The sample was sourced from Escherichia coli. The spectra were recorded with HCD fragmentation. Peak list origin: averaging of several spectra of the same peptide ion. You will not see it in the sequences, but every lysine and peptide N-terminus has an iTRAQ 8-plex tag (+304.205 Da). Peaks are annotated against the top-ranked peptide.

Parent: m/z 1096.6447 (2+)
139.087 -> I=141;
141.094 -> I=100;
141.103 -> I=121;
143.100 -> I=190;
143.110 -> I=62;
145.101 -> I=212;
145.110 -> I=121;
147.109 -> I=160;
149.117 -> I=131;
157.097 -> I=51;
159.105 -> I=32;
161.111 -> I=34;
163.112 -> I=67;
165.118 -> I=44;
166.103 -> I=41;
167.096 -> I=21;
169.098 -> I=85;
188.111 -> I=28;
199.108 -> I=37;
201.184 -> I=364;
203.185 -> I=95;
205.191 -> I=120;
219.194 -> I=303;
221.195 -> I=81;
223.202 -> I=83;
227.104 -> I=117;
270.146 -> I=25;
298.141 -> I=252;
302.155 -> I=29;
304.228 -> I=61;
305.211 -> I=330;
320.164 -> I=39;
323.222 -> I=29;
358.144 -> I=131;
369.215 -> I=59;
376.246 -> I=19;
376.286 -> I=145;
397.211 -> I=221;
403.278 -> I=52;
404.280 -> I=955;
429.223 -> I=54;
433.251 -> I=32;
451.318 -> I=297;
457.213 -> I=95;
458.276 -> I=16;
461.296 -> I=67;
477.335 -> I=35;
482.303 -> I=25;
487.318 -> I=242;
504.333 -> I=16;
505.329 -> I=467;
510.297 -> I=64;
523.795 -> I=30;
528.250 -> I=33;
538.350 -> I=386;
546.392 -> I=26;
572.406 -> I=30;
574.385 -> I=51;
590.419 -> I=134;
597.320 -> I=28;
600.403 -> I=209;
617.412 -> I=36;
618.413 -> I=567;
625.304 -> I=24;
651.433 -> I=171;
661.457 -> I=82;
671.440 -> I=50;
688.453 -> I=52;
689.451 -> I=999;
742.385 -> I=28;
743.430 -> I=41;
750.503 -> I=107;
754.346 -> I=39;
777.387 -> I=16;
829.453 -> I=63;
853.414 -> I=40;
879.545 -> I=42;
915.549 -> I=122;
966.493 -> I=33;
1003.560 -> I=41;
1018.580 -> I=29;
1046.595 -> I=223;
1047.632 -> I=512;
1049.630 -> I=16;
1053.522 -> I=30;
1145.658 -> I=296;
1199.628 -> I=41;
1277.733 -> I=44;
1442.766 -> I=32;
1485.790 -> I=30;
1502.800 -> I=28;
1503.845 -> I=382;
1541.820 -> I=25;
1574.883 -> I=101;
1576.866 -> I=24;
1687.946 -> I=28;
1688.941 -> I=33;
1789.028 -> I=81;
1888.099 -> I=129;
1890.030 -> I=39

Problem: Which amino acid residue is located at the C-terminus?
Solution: K (lysine).

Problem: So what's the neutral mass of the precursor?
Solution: The value is 2191.275 Da, the product of (m/z − 1.00728) and 2.

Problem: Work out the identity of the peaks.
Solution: y1 +K 451.318, y2 +S 538.350, y3 +I 651.433, y4 +V 750.503, y5 +E 879.545, y7 +PA 1047.632, y9 +MV 1277.733, y11 +PE 1503.845, y12 +A 1574.883, y13 +L 1687.946, y14 +T 1789.028, b1 +V 404.280, b2 +T 505.329, b3 +L 618.413, b4 +A 689.451, b6 +PE 915.549, b7 +M 1046.595, b8 +V 1145.658, b11 +PAE 1442.766, y11-H2O++ 743.430, b2-H2O 487.318, b3-H2O 600.403, b4-H2O 671.440, a1 376.286, a2 477.335, a3 590.419, a4 661.457, a7 1018.580, int(AP-CO) 141.103, int(AP) 169.098, int(PE-CO) 199.108, int(PE) 227.104, int(APE) 298.141, int(PEM) 358.144, int(VPAE) 397.211, int(PEMV) 457.213, int(PAEVI) 510.297, int(PAEVIS) 597.320, int(PEMVPA) 625.304, cleaved tag 305.211, y13 isotope 1688.941

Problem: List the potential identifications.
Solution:
1. VTLAPEMVPAEVISK | 0.99

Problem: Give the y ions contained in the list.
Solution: y1, y2, y3, y4, y5, y7, y9, y11, y12, y13 and y14.

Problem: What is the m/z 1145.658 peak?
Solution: m/z 1145.658 is assigned as b8, that is, the first 8 residues (VTLAPEMV), charge 1+.

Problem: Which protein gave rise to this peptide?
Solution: N-acetylglucosamine-6-phosphate deacetylase (nagA, P0AF18), residues 169 to 183.

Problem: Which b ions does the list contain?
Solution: b1, b2, b3, b4, b6, b7, b8 and b11.